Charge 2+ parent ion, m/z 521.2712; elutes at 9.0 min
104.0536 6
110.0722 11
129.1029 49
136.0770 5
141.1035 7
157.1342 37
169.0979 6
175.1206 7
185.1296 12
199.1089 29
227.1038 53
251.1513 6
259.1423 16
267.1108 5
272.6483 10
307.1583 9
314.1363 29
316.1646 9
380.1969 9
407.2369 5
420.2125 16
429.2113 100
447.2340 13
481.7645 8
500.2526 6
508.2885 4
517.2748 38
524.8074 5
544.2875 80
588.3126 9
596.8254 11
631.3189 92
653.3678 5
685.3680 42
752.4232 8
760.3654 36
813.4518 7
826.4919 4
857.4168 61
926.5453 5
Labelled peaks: 175.12 -> y(1) +R, 447.23 -> y(5), 544.29 -> y(6) +P, 272.65 -> y(6)^2, 631.32 -> y(7) +S, 316.16 -> y(7)^2, 760.37 -> y(8) +E, 857.42 -> y(9) +P, 429.21 -> y(9)^2, 185.13 -> b(2) +AL, 307.16 -> y(7)-18^2, 420.21 -> y(9)-18^2, 157.13 -> a(2), 199.11 -> internal PE-28, 227.10 -> internal PE, 314.14 -> internal PES
Interpretation: ALPESPGASGR, very strong, 99%
Monoisotopic mass: 1040.5251 Da
Intensity explained: 68%
Backbone bonds with an ion: 6 of 10
From protein: tRNA (guanine-N(1)-)-methyltransferase (trmD, A0A8S0X0Q5)
Protein positions: 72-82
Species: Acididesulfobacillus acetoxydans
Order not shown by the fragments: A1-L2, G7-G10

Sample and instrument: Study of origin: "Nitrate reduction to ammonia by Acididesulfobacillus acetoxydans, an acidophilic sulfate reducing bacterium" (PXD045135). Species of origin: Acididesulfobacillus acetoxydans. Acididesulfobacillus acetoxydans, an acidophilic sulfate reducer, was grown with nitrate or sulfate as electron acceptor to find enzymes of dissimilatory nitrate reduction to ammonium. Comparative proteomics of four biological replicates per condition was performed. The sample: strain: DSM 29876; material: cells; medium: anoxic basal medium with glycerol and yeast extract; time: mid-exponential phase; treatment: sulfate as electron acceptor (20 mM sulfate). Protease: trypsin. Mass spectrometer Orbitrap Exploris 480, fragmentation HCD.